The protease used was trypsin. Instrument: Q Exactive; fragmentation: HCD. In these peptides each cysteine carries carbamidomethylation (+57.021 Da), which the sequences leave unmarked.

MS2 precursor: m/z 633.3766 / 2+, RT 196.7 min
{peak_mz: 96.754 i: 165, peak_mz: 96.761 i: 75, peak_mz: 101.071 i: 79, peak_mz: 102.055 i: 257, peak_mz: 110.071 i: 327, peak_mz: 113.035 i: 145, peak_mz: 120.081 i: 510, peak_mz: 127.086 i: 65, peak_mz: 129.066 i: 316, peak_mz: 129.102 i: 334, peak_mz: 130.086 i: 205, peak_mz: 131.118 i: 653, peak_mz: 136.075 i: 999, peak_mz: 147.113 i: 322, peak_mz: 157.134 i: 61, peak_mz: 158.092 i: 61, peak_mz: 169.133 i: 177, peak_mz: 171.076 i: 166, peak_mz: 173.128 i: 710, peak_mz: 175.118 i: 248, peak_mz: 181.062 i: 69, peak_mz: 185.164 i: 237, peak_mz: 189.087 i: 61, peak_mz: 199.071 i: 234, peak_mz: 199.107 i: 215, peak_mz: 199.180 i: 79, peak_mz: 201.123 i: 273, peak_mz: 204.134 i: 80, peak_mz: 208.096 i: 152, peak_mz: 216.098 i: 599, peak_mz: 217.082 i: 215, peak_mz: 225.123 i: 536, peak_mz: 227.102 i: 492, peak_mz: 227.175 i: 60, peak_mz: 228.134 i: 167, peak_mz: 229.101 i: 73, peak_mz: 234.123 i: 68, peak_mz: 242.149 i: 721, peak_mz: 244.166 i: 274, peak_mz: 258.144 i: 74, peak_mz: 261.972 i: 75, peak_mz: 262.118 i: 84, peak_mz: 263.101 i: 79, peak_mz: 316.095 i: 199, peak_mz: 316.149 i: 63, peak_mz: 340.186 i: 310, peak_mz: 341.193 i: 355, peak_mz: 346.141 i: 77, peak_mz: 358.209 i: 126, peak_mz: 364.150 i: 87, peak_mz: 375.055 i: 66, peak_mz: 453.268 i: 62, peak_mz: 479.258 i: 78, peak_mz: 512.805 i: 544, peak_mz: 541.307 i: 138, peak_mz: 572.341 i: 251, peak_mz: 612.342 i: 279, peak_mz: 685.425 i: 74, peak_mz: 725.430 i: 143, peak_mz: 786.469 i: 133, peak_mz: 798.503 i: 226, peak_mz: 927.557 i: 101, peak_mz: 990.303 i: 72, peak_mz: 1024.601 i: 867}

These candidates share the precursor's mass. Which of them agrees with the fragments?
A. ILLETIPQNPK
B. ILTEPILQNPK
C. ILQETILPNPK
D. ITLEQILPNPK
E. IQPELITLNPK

E (IQPELITLNPK).

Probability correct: 99%
Interpreted peaks: {"y(9)": 1024.601, "b(2)": 242.149, "y(9)²⁺": 512.805, "b(2)-NH3": 225.123, "y(1)-H2O": 129.102, "y(1)": 147.113, "internal-PEL": 340.186, "y(2)": 244.166, "Imm-E": 102.055, "y(5)": 572.341, "y(7)": 798.503, "y(1)-NH3": 130.086, "y(3)": 358.209, "y(8)": 927.557, "Imm-Q": 101.071, "y(6)": 685.425, "internal-PELI": 453.268}